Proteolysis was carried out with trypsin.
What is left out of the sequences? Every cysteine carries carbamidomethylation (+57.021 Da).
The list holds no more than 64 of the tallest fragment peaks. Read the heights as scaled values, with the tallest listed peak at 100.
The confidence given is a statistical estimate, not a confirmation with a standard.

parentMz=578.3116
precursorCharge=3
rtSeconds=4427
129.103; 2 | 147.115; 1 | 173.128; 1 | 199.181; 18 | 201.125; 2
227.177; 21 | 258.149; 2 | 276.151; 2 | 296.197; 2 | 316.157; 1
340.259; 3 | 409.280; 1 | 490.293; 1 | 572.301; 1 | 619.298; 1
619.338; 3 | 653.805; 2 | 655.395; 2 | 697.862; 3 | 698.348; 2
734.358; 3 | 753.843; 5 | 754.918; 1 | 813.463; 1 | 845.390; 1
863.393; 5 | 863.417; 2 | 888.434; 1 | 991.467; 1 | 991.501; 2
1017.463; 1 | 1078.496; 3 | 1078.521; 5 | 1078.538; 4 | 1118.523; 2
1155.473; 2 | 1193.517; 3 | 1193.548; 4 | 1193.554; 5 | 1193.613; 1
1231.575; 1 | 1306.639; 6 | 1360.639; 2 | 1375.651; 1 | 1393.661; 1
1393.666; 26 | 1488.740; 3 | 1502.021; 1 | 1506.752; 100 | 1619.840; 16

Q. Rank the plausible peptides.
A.
- LLLSIDSKEDETIEK (0.99)

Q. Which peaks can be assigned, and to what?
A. 1506.752: y13; 1393.666: y12; 227.177: b2; 199.181: a2; 1619.840: y14; 1306.639: y11; 863.393: y7; 1078.521: y9; 1193.554: y10; 340.259: b3; 1488.740: y13-H2O; 734.358: y6; 619.338: y5; 129.103: y1-H2O; 276.151: y2; 258.149: y2-H2O; 655.395: b6; 201.125: int LS; 991.501: y8; 845.390: y7-H2O; 490.293: y4; 1375.651: y12-H2O; 409.280: b4-H2O; 572.301: precursor-H2O+++; 147.115: y1; 173.128: int LS-CO

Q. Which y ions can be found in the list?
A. y1, y2, y4, y5, y6, y7, y8, y9, y10, y11, y12, y13 and y14.

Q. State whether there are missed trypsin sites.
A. missed=1; after K8.